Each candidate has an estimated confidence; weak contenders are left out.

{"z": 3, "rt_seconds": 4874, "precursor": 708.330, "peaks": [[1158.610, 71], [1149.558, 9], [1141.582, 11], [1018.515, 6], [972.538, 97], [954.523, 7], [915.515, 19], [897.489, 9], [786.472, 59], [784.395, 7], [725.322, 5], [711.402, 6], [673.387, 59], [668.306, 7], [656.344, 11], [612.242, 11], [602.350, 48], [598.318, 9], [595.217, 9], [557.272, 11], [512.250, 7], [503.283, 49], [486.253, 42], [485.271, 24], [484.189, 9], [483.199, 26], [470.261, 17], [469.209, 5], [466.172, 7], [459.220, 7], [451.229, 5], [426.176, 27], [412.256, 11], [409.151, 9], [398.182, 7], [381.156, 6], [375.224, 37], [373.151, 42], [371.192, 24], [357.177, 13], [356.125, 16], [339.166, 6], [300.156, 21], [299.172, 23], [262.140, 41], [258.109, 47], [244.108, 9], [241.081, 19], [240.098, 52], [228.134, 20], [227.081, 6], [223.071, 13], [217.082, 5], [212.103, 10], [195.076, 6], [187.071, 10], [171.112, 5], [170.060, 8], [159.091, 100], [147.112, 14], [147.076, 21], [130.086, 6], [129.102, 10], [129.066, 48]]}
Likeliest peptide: TDGDLNMNLMNSLENADKK
Probability correct: 60%
Runners-up: nothing close
Observed mass: 2121.968 Da
Annotation: 147.11 [y1+] | 1018.52 [y9+] | 1149.56 [y10+] | 217.08 [b2+] | 129.10 [y1-H2O+] | 130.09 [y1-NH3+]

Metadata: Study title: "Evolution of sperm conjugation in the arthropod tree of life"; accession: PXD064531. Sample conditions: organism: Cuerna striata; material: spermatostyles (pooled from several males); extract: SDS-PAGE gel slice, in-gel tryptic digest; fraction: gel slice 2. The digestion used trypsin. Run on Orbitrap Fusion Lumos.